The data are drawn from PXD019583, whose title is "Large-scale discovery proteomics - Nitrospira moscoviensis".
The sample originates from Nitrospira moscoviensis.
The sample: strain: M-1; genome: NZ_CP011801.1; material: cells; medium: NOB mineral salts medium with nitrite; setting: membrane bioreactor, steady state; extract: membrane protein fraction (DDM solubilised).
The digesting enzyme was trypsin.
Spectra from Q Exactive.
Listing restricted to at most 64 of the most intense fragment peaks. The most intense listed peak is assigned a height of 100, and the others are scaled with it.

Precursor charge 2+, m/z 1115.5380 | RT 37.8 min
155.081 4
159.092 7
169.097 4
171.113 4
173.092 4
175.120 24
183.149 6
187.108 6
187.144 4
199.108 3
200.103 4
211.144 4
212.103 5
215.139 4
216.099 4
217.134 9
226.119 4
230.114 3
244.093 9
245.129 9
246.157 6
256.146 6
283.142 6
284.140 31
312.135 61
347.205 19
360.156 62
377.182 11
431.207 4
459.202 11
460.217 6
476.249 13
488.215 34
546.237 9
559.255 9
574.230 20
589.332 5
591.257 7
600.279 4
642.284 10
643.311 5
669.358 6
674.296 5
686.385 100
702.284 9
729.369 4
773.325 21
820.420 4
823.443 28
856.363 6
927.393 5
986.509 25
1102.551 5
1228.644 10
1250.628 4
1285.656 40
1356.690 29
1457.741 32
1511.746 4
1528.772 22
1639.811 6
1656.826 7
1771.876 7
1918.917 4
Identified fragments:
internal-AT-H2O 155.081
immonium W 159.092
internal-GL 171.113
internal-AT 173.092
y1 175.120
internal-PI-CO 183.149
internal-QA 200.103
internal-PI 211.144
internal-TAG-H2O 212.103
internal-DQ-CO 216.099
internal-PF-CO 217.134
internal-TAG 230.114
internal-DQ 244.093
internal-PF 245.129
y2 246.157
a2 284.140
b2 312.135
y3 347.205
internal-PFD 360.156
a3 431.207
b3 459.202
y4 476.249
internal-PFDQ 488.215
a4 546.237
internal-PFDQA 559.255
b4 574.230
y5 589.332
y6-NH3 669.358
a5 674.296
y6 686.385
b5 702.284
y13²⁺ 729.369
b6 773.325
y15-NH3²⁺ 820.420
y7 823.443
b7-H2O 856.363
b8-H2O 927.393
y8 986.509
y10 1228.644
y11 1285.656
y12 1356.690
y13 1457.741
y14-NH3 1511.746
y14 1528.772
y15-NH3 1639.811
y15 1656.826
y16 1771.876
y17 1918.917
Peptide call: (+27.99)-WPFDQATAGLEYHPIETAR [0.90]
Modified residues: formylation on the N-terminus; Monoisotopic mass: 2229.0491 Da; Mass error: +5.5 ppm; Share of listed intensity explained: 90%; Bonds covered: 16 of 18; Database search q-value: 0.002; Protein match: Putative Vitamin B12 transporter BtuB (NITMOv2_1830, A0A0K2GBC1)